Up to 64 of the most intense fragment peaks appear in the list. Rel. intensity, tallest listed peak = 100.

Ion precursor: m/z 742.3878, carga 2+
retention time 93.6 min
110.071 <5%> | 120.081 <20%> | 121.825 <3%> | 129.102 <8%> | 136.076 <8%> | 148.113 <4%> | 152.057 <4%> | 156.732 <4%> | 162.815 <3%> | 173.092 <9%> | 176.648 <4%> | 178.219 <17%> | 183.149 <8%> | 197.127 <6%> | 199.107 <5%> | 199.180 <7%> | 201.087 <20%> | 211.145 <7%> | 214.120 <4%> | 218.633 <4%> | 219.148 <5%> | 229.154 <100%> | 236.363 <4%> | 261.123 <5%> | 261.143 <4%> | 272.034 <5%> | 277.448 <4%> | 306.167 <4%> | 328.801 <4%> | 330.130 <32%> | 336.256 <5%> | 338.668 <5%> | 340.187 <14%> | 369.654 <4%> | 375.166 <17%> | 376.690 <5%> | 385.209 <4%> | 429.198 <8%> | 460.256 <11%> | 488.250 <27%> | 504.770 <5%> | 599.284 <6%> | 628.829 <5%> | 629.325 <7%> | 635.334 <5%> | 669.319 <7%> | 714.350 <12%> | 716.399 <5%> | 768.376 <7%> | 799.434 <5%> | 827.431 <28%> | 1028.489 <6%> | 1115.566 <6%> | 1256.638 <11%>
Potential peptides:
- AEEVPIEPYNIPL	near certain, 99%
Mods: none | Molecular formula: C69H106N14O22 | Calculated mass: 1482.7606 Da | Precursor error: +0.3 ppm | Share of listed intensity explained: 58% | Protein's organism: Homo sapiens | Neutral mass: 1482.761 Da | Stretches of unproven order: A1-E2, P5-E7, P8-Y9, N10-I11, P12-L13
Fragment annotation:
  136.076 immonium Y
  173.092 a2
  197.127 int. VP
  201.087 b2
  211.145 y2-H2O
  229.154 y2
  261.123 int. PY
  330.130 b3
  340.187 int. PIE
  375.166 int. PYN
  429.198 b4
  488.250 int. PYNI
  714.350 int. PIEPYN
  716.399 y6
  768.376 b7
  827.431 y7-H2O
  1028.489 b9

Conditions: Derived from Homo sapiens. Conditions of this sample: extract: HLA-I bound peptides (immunoprecipitation). Protease: none. MS2 spectra: HCD, acquired on Orbitrap Fusion Lumos.